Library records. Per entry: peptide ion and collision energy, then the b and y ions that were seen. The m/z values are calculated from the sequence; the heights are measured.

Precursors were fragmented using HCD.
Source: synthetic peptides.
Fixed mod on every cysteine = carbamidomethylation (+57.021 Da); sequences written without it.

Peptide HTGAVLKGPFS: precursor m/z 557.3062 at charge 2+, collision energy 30
106.050 4% <y1+>
239.114 100% <b2+>
253.118 8% <y2+>
296.135 3% <b3+>
350.171 25% <y3+>
367.172 12% <b4+>
382.724 2% <b8++>
407.193 30% <y4+>
431.251 9% <b9++>
438.253 6% <y9++>
466.241 24% <b5+>
504.785 20% <b10++>
535.287 38% <y5+>
579.325 22% <b6+>
648.372 19% <y6+>
707.420 15% <b7+>
747.440 12% <y7+>
764.441 9% <b8+>
818.477 5% <y8+>
875.499 58% <y9+>
976.546 40% <y10+>

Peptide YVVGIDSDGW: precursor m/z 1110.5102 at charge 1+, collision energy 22
262.119 1% <y2+>
263.139 7% <b2+>
362.207 8% <b3+>
377.146 3% <y3+>
419.229 23% <b4+>
464.178 4% <y4+>
532.313 41% <b5+>
579.205 17% <y5+>
647.340 33% <b6+>
692.289 15% <y6+>
734.372 18% <b7+>
749.310 75% <y7+>
848.378 100% <y8+>
849.399 60% <b8+>
906.420 33% <b9+>
947.447 2% <y9+>

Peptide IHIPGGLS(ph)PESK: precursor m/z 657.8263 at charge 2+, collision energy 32
147.113 5% <y1+>
234.145 3% <y2+>
251.150 100% <b2+>
364.234 67% <b3+>
460.240 16% <y4+>
476.213 2% <y9++>
601.284 2% <y11++>
627.239 2% <y5+>
951.418 43% <y9+>
1064.502 7% <y10+>

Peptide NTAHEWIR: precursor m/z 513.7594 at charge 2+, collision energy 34
175.119 36% <y1+>
216.098 39% <b2+>
287.135 4% <b3+>
288.203 10% <y2+>
370.696 100% <y5++>
406.214 34% <y6++>
424.194 7% <b4+>
456.738 22% <y7++>
474.282 48% <y3+>
553.237 7% <b5+>
603.325 90% <y4+>
739.316 4% <b6+>
740.384 97% <y5+>
811.421 75% <y6+>
852.400 1% <b7+>
912.469 6% <y7+>

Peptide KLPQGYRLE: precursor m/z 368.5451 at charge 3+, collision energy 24
148.060 17% <y1+>
234.152 7% <b4++>
242.186 35% <b2+>
261.145 8% <y2+>
262.663 2% <b5++>
290.658 7% <y4++>
319.169 4% <y5++>
339.239 21% <b3+>
417.246 48% <y3+>
422.245 5% <b7++>
431.725 14% <y7++>
467.298 2% <b4+>
478.787 2% <b8++>
524.319 4% <b5+>
580.309 37% <y4+>
637.330 100% <y5+>
765.389 3% <y6+>